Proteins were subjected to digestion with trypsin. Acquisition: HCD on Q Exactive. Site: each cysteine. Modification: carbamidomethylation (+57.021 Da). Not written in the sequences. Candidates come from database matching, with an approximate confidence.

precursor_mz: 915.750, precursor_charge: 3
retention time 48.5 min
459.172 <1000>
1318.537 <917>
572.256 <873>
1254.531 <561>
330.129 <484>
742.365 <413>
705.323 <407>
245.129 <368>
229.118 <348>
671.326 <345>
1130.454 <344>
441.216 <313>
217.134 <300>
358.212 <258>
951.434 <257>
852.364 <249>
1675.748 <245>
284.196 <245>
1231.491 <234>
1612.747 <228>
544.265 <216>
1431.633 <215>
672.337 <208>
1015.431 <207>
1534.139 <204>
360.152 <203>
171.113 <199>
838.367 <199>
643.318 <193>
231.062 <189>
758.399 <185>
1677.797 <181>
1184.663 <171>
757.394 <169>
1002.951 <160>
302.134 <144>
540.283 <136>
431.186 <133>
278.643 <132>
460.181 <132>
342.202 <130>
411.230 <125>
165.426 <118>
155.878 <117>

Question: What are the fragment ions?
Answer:
y3 441.22
y5 705.32
y6 852.36
y7 1015.43
y8 1130.45
y9 1231.49
y10 1318.54
y11 1431.63
y13 1675.75
y13++ 838.37
b2 231.06
b3 330.13
b4 459.17
b5 572.26
b6 671.33
b7 742.37
y4-CH4SO 540.28
y7-CH4SO 951.43
y10-CH4SO 1254.53
a3 302.13
a5 544.27
internal VA 171.11
internal PF-CO 217.13
internal VE 229.12
internal PF 245.13
internal LVA 284.20
internal VEL 342.20
internal PFI 358.21

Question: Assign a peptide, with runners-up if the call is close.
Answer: DDVELVAVNDPFISTDYM[Oxidation]TYM[Oxidation]FK
Estimated probability: 0.99
Lower-ranked matches: none

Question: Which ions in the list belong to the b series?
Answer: b2, b3, b4, b5, b6 and b7.

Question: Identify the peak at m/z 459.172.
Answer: The signal at m/z 459.172 is annotated b4: the first 4 residues (DDVE), charge 1+.

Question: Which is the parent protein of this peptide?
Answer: Glyceraldehyde-3-phosphate dehydrogenase, cytosolic (GAPC, P09094, Nicotiana tabacum), residues 15 to 37 (shared; other genes: 1).